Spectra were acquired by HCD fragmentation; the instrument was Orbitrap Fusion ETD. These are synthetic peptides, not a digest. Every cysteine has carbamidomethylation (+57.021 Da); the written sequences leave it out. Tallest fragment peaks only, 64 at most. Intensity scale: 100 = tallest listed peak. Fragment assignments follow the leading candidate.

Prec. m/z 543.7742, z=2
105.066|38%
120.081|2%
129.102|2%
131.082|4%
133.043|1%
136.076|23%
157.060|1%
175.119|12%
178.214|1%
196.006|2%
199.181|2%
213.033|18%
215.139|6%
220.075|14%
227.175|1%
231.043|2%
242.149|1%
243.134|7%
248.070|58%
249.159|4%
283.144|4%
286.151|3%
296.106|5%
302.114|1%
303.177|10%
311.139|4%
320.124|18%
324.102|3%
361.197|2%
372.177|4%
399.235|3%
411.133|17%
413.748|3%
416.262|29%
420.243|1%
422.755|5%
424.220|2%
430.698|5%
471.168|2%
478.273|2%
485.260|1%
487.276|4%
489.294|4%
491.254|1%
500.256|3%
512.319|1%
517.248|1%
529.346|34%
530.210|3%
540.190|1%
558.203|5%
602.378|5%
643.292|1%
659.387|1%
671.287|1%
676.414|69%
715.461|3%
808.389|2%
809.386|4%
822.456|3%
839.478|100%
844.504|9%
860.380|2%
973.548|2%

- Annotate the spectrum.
  y1 +R at 175.119 | y2 +Q at 303.177 | y3 +L at 416.262 | y4 +I at 529.346 | y5 +F at 676.414 | y6 +Y at 839.478 | y6++ at 420.243 | y7++ +C at 500.256 | b2 +SC at 248.070 | b3 +Y at 411.133 | b4 +F at 558.203 | b5 +I at 671.287 | y2-NH3 at 286.151 | y3-NH3 at 399.235 | y4-NH3 at 512.319 | y5-NH3 at 659.387 | y6-NH3 at 822.456 | b4-H2O at 540.190 | a2 at 220.075 | a4 at 530.210 | a5 at 643.292 | int IL-CO at 199.181 | int IL at 227.175 | int LQ at 242.149 | int YF-CO at 283.144 | int CY-CO at 296.106 | int YF at 311.139 | int CY at 324.102 | int YFI at 424.220 | int CYF at 471.168 | immonium F at 120.081 | immonium C(cam) at 133.043 | immonium Y at 136.076

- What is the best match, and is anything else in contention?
  1. SCYFILQR (confidence 99%)

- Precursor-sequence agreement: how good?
  That is an error of +1.0 ppm, since the calculated m/z is 543.7737.

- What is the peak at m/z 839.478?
  That peak, m/z 839.478, is y6: the last 6 residues (YFILQR), charge 1+.

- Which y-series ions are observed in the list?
  y1, y2, y3, y4, y5, y6 and y7.